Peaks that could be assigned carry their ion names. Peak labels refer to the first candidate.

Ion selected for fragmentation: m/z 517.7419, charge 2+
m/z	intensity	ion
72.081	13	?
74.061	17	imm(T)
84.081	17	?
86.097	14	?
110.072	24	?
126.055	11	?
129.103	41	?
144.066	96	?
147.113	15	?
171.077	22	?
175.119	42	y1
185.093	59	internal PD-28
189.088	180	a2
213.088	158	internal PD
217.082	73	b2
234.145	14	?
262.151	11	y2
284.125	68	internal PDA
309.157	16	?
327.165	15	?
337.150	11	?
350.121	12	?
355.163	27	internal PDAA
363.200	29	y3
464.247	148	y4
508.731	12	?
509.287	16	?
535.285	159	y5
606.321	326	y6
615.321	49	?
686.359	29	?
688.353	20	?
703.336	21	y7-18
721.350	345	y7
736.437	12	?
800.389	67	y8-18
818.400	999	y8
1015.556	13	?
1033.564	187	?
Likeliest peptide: DTPDAATTSR
ID confidence: very strong, 99%
Modified residues: none
Formula: C40H67N13O19
Theoretical neutral mass: 1033.4676 Da
Mass error: +1.6 ppm
Intensity explained: 81%
From protein: Protein YIPF2 (YIPF2, Q9BWQ6)
Residues: 21-30
Species: Homo sapiens
Neutral mass: 1033.469 Da

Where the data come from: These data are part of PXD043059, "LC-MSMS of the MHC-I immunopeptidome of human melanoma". The analysed material came from Homo sapiens. Sample details: extract: MHC class I immunoprecipitated peptides. These peptides were analyzed without prior protease digestion. Acquired on orbitrap.